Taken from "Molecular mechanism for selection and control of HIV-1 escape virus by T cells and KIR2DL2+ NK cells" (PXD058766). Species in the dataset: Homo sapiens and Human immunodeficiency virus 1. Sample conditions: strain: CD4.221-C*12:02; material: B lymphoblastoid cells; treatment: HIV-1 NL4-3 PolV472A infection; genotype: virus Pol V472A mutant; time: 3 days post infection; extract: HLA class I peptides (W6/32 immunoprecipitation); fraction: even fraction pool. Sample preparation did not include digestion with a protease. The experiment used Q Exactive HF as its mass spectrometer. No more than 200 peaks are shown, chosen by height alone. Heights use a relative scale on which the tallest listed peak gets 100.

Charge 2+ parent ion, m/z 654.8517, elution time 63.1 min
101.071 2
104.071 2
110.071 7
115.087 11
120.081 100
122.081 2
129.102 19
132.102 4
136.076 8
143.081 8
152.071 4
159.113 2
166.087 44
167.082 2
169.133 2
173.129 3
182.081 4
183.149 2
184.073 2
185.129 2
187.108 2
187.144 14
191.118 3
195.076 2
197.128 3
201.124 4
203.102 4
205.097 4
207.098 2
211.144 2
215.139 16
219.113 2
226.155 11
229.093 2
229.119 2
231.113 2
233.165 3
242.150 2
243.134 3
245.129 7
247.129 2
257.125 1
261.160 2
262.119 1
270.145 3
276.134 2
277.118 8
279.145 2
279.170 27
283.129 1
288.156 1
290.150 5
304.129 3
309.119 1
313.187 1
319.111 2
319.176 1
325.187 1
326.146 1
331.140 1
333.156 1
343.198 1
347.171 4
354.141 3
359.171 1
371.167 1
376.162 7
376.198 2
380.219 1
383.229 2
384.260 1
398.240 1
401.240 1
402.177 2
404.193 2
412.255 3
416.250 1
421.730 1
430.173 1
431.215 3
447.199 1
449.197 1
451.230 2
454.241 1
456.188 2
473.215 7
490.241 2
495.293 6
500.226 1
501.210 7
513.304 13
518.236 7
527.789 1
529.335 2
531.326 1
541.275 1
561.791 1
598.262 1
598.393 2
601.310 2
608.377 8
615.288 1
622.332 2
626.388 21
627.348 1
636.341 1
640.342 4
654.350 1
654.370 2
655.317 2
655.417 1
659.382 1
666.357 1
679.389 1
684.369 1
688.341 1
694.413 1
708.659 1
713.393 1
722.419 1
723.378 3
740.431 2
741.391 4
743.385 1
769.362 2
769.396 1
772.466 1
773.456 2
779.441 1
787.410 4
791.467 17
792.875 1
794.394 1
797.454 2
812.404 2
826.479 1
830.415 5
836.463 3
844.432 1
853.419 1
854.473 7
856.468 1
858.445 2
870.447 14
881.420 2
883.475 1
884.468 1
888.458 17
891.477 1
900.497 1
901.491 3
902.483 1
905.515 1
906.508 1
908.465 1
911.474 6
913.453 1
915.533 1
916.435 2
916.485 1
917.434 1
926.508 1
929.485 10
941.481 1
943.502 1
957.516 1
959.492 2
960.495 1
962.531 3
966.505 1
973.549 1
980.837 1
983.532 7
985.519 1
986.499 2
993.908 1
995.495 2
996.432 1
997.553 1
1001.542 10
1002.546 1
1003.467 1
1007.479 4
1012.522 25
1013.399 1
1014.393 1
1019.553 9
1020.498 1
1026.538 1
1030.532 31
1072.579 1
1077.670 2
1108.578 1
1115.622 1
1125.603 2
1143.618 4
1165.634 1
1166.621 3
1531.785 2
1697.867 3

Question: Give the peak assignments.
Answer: 166.087 is y1+, 279.170 is y2+, 380.219 is y3+, 694.413 is y6+, 791.467 is y7+, 905.515 is y8+, 962.531 is y9+, 1019.553 is y10+, 1166.621 is y11+, 143.081 is b2+, 290.150 is b3+, 347.171 is b4+, 404.193 is b5+, 518.236 is b6+, 615.288 is b7+, 743.385 is b8+, 830.415 is b9+, 929.485 is b10+, 1030.532 is b11+, 1143.618 is b12+, 261.160 is y2-H2O+, 773.456 is y7-H2O+, 1001.542 is y10-H2O+, 500.226 is b6-H2O+, 501.210 is b6-NH3+, 598.262 is b7-NH3+, 812.404 is b9-H2O+, 911.474 is b10-H2O+, 1012.522 is b11-H2O+, 1125.603 is b12-H2O+, 115.087 is a2+, 319.176 is a4+, 376.198 is a5+, 490.241 is a6+, 901.491 is a10+, 1115.622 is a12+, 159.113 is internal-SV-CO, 173.129 is internal-VT-CO, 187.108 is internal-SV, 187.144 is internal-TL-CO, 191.118 is internal-AF-CO, 197.128 is internal-TL-H2O, 201.124 is internal-VT, 205.097 is internal-FG, 215.139 is internal-TL, 219.113 is internal-AF, 226.155 is internal-PK, 229.093 is internal-GGN, 262.119 is internal-FGG, 270.145 is internal-SVT-H2O, 276.134 is internal-AFG, 288.156 is internal-SVT, 313.187 is internal-PKS, 326.146 is internal-GGNP, 333.156 is internal-AFGG, 376.162 is internal-FGGN, 401.240 is internal-SVTL, 412.255 is internal-PKSV, 416.250 is internal-KSVT, 513.304 is internal-PKSVT, 626.388 is internal-PKSVTL, 120.081 is imm(F), 1002.546 is y10-H2O+ isotope

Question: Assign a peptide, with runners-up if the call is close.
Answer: AAFGGNPKSVTLF (99%)

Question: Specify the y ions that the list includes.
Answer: y1, y2, y3, y6, y7, y8, y9, y10 and y11.

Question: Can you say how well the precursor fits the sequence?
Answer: The calculated m/z equals 654.8510; accordingly, the error equals +1.1 ppm.

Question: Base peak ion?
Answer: m/z 120.081 is labelled imm(F), which refers to the immonium ion of phenylalanine.

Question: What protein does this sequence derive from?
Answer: Cholinesterase (BCHE, P06276, Homo sapiens), residues 211 to 223.